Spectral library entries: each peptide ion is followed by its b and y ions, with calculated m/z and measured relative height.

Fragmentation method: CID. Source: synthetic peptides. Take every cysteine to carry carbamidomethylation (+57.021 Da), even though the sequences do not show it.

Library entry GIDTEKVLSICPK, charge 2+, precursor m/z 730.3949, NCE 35
244.166(2532)[y2] 286.140(427)[b3] 359.202(297)[y6^2]
372.200(68)[b7^2] 387.187(1250)[b4] 404.196(3901)[y3]
408.736(39)[y7^2] 428.742(159)[b8^2] 472.258(313)[b9^2]
472.784(662)[y8^2] 516.230(1545)[b5] 517.280(1666)[y4]
528.800(258)[b10^2] 537.305(381)[y9^2] 587.829(2107)[y10^2]
604.312(7178)[y5] 644.325(727)[b6] 645.342(4719)[y11^2]
701.884(1035)[y12^2] 717.396(10000)[y6] 743.393(2795)[b7]
816.465(9146)[y7] 856.477(3906)[b8] 943.509(1055)[b9]
944.560(6973)[y8] 1056.594(2048)[b10] 1073.602(2214)[y9]
1174.650(678)[y10] 1216.624(2986)[b11] 1289.677(781)[y11]
1313.677(75)[b12]

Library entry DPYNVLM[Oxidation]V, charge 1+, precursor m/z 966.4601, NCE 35
376.150(313)[b3] 378.206(621)[y3] 477.274(273)[y4]
490.193(1510)[b4] 589.262(7295)[b5] 591.317(1170)[y5]
702.346(8496)[b6] 754.380(855)[y6] 849.381(10000)[b7]
851.433(682)[y7]

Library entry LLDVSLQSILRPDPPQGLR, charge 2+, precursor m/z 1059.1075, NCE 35
342.202(4)[b3] 345.224(15)[y3] 441.271(11)[b4]
473.283(42)[y4] 518.288(8)[y9^2] 528.303(17)[b5]
570.336(67)[y5] 574.830(16)[y10^2] 619.877(7)[b11^2]
631.372(23)[y11^2] 641.387(19)[b6] 667.389(9233)[y6]
668.403(1893)[b12^2] 738.918(16)[y13^2] 769.445(26)[b7]
774.443(19)[b14^2] 782.416(18)[y7] 795.460(33)[y14^2]
856.477(38)[b8] 879.468(56)[y8] 886.999(20)[b16^2]
888.510(504)[y16^2] 915.510(35)[b17^2] 946.023(55)[y17^2]
969.562(50)[b9] 1002.565(58)[y18^2] 1035.569(43)[y9]
1082.646(20)[b10] 1148.653(8)[y10] 1238.747(122)[b11]
1261.738(9)[y11] 1335.799(27)[b12] 1348.770(6)[y12]
1450.826(10000)[b13] 1476.828(5)[y13] 1547.879(8)[b14]
1676.944(5)[y15] 1772.990(8)[b16] 1776.013(2)[y16]
1891.040(4)[y17] 1943.096(27)[b18]

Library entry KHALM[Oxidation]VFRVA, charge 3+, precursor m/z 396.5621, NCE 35
133.584(5)[b2^2] 169.103(20)[b3^2] 173.116(1)[y3^2]
189.123(126)[y2] 225.645(226)[b4^2] 246.650(825)[y4^2]
266.161(612)[b2] 296.184(695)[y5^2] 299.163(1168)[b5^2]
337.198(1761)[b3] 345.224(2062)[y3] 348.697(1470)[b6^2]
369.702(8691)[y6^2] 422.231(317)[b7^2] 426.244(972)[y7^2]
450.282(1429)[b4] 461.763(367)[y8^2] 492.293(10000)[y4]
500.281(807)[b8^2] 530.292(803)[y9^2] 549.816(596)[b9^2]
591.361(7627)[y5] 597.318(741)[b5] 696.386(206)[b6]
738.397(474)[y6] 843.455(9)[b7] 851.481(32)[y7]
922.518(18)[y8]

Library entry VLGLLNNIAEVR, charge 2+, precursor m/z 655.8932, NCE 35
213.160(709)[b2] 270.181(1604)[b3] 274.187(1929)[y2]
351.201(14)[y6^2] 383.265(1990)[b4] 403.230(2666)[y3]
408.222(31)[y7^2] 464.764(591)[y8^2] 474.267(4910)[y4]
496.349(1884)[b5] 521.306(400)[y9^2] 549.817(2710)[y10^2]
587.351(1763)[y5] 606.359(1747)[y11^2] 610.392(693)[b6]
701.394(2517)[y6] 724.435(439)[b7] 815.437(10000)[y7]
837.519(1489)[b8] 908.556(1276)[b9] 928.521(8740)[y8]
1037.599(1236)[b10] 1041.605(593)[y9] 1098.627(4849)[y10]
1136.667(1465)[b11] 1211.711(27)[y11]

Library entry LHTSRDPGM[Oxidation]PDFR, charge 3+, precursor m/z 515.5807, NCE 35
175.119(81)[y1] 219.111(8)[y3^2] 251.150(2629)[b2]
267.637(98)[y4^2] 298.169(33)[b5^2] 322.187(7017)[y2]
341.155(34)[y5^2] 352.198(287)[b3] 355.683(255)[b6^2]
404.209(25)[b7^2] 418.192(142)[y7^2] 432.720(51)[b8^2]
437.214(54)[y3] 439.230(32)[b4] 475.705(136)[y8^2]
506.237(2083)[b9^2] 534.267(273)[y4] 553.756(74)[y9^2]
595.331(225)[b5] 597.272(1188)[y10^2] 612.277(6006)[b11^2]
647.796(10000)[y11^2] 681.302(42)[y5] 685.812(42)[b12^2]
710.358(251)[b6] 716.325(102)[y12^2] 738.324(22)[y6]
807.411(24)[b7] 835.377(333)[y7] 864.432(21)[b8]
950.404(7)[y8] 1011.468(21)[b9]

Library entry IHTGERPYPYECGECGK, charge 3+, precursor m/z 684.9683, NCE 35
204.134(145)[y2] 205.113(120)[b4^2] 247.107(71)[y4^2]
251.150(10000)[b2] 275.618(94)[y5^2] 352.198(1119)[b3]
364.165(1977)[y3] 396.212(118)[b7^2] 409.219(116)[b4]
477.743(607)[b8^2] 493.208(403)[y4] 501.686(198)[y8^2]
526.270(251)[b9^2] 538.262(401)[b5] 550.213(2255)[y9^2]
550.229(2255)[y5] 607.801(1314)[b10^2] 631.744(1649)[y10^2]
694.363(280)[b6] 710.260(1938)[y6] 758.321(2057)[y12^2]
780.849(432)[b13^2] 791.416(383)[b7] 839.302(1181)[y7]
925.385(525)[b15^2] 954.479(3278)[b8] 970.407(953)[y16^2]
1002.366(392)[y8] 1051.532(34)[b9] 1099.418(1129)[y9]
1214.595(129)[b10] 1262.482(26)[y10] 1343.638(118)[b11]
1359.534(316)[y11]